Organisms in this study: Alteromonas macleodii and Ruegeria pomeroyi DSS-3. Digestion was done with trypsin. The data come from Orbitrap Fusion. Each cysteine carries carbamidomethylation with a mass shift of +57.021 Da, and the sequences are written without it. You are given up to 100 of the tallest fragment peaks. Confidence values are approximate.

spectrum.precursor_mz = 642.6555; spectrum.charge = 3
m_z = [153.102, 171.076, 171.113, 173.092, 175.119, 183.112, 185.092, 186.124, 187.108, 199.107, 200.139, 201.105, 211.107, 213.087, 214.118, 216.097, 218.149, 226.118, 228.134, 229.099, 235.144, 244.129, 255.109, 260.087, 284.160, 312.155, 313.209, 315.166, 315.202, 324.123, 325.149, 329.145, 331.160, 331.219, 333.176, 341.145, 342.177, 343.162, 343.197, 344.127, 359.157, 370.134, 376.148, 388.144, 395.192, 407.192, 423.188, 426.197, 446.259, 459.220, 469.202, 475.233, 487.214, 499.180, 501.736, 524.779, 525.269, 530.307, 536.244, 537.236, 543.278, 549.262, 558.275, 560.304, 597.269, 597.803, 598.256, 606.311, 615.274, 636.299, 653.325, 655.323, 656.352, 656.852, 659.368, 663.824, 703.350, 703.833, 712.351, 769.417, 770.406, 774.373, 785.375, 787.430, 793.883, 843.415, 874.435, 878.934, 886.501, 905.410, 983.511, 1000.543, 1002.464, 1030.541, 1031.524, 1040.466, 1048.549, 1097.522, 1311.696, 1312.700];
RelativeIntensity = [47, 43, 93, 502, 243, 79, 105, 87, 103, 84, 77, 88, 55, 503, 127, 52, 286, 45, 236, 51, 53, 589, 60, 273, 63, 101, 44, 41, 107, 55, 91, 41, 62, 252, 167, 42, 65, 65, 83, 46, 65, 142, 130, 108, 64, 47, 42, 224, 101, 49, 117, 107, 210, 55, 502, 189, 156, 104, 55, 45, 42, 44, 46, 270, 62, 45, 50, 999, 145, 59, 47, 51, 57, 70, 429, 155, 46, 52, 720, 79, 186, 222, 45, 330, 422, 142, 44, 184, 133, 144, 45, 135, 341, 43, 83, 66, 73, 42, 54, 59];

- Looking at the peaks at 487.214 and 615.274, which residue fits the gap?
  The gap is 128.060, which matches glutamine (Q), residue mass 128.059.

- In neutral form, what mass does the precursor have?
  The calculation (m/z − 1.00728) × 3 returns 1924.945 Da.

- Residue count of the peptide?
  19 residues in total.

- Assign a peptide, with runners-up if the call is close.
  GASGDVQPDVNVQVNLDAK (99%)

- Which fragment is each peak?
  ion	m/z
y6	659.368
y7	787.430
y2	218.149
internal SGD	260.087
y5	560.304
internal PDVN	426.197
b6	487.214
y7-NH3	770.406
y3	333.176
internal PDVNV	525.269
b7	615.274
b5-H2O	370.134
y9	1000.543
y8	886.501
b6-H2O	469.202
b5	388.144
internal PDV	312.155
y4	446.259
y7-H2O	769.417
y2-H2O	200.139
y12^2+ 13C	656.852
b11	1040.466
internal SGDV	359.157
internal NVQ	342.177
internal DVQ	343.162
b7-H2O	597.269
b4-H2O	255.109
y12 13C	1312.700
y12^2+	656.352
y12	1311.696
b3	216.097
b7-NH3	598.256
a6	459.220
internal PDVNVQ	653.325
y9-NH3	983.511
y5-NH3	543.278
internal QPD	341.145
y3-H2O	315.166
internal DVN	329.145

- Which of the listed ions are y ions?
  y2, y3, y4, y5, y6, y7, y8, y9 and y12.

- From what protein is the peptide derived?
  Protein-export protein SecB (secB, Q5LLN4, Ruegeria pomeroyi), residues 37 to 55.